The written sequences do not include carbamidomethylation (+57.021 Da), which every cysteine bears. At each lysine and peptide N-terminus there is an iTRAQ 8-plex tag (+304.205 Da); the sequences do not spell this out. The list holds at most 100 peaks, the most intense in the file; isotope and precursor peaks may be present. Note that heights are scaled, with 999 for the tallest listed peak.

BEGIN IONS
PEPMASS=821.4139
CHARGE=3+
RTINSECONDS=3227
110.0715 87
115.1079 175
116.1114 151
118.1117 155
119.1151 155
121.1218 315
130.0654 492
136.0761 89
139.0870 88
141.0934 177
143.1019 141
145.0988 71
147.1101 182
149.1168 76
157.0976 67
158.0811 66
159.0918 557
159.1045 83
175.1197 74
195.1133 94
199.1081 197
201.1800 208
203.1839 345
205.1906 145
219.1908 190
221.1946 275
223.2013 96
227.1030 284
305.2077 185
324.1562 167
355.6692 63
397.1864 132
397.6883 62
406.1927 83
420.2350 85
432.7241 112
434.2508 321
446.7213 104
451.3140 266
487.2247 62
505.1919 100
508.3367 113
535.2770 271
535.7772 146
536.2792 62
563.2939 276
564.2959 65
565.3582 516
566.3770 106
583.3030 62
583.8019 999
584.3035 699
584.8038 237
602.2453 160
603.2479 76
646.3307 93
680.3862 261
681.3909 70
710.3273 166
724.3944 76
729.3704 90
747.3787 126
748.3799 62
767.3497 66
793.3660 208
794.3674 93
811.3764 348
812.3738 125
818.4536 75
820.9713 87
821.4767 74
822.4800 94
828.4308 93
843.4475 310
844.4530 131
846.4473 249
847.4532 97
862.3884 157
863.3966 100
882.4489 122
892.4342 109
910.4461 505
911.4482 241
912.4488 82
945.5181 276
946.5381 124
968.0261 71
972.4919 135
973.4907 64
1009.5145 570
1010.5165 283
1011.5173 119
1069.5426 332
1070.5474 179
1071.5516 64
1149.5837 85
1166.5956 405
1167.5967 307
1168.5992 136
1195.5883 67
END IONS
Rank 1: EEM(+15.99)TVVWTPPEYDGGK (confidence 0.99)
Mass error: -4.0 ppm
Explained intensity: 72%
Bonds covered: 15 of 15
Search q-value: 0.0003
Neutral mass: 2461.220 Da
Ion assignments: 115.1079 is reporter ion; 116.1114 is reporter ion; 118.1117 is reporter ion; 119.1151 is reporter ion; 121.1218 is reporter ion; 136.0761 is immonium Y; 159.0918 is immonium W; 195.1133 is int(PP); 199.1081 is int(TP); 227.1030 is int(PE); 324.1562 is int(PPE); 434.2508 is b1; 451.3140 is y1; 505.1919 is int(PEYD); 508.3367 is y2; 535.2770 is y7(2+); 535.7772 is y7(2+)+i; 536.2792 is y7(2+)+2i; 563.2939 is b2; 564.2959 is b2+i; 565.3582 is y3; 583.8019 is y8(2+); 584.3035 is y8(2+)+i; 584.8038 is y8(2+)+2i; 602.2453 is int(PPEYD); 603.2479 is int(PPEYD)+i; 646.3307 is b3-CH4SO; 680.3862 is y4; 681.3909 is y4+i; 710.3273 is b3; 747.3787 is b4-CH4SO; 748.3799 is b4-CH4SO+i; 793.3660 is b4-H2O; 794.3674 is b4-H2O+i; 811.3764 is b4; 812.3738 is b4+i; 843.4475 is y5; 844.4530 is y5+i; 846.4473 is b5-CH4SO; 847.4532 is b5-CH4SO+i; 882.4489 is a5; 892.4342 is b5-H2O; 910.4461 is b5; 911.4482 is b5+i; 912.4488 is b5+2i; 945.5181 is b6-CH4SO; 972.4919 is y6; 973.4907 is y6+i; 1009.5145 is b6; 1010.5165 is b6+i; 1011.5173 is b6+2i; 1069.5426 is y7; 1070.5474 is y7+i; 1071.5516 is y7+2i; 1166.5956 is y8; 1167.5967 is a7; 1168.5992 is a7+i; 1195.5883 is b7

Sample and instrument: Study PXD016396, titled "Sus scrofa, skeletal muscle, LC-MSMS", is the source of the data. The biological material was derived from Sus scrofa domesticus. Weaned piglets were fed a control diet (1.31% lysine), a lysine-deficient diet (0.83%), or a lysine-deficient diet followed by rescue with the control level, to test whether satellite cells and the mTORC1 pathway mediate lysine-driven muscle growth. Longissimus dorsi muscle from day 28 was analysed by 8-plex iTRAQ proteomics, with the three diet groups multiplexed in each run. The sample: run type: fraction series; strain: Duroc x Landrace x Large White crossbred; material: longissimus dorsi skeletal muscle; multiplexed diets: control (1.31% lysine), lysine deficiency (0.83% lysine), lysine rescue, pooled reference; fraction: 8. For digestion, trypsin was used. Which instrument and fragmentation? Orbitrap Fusion and HCD.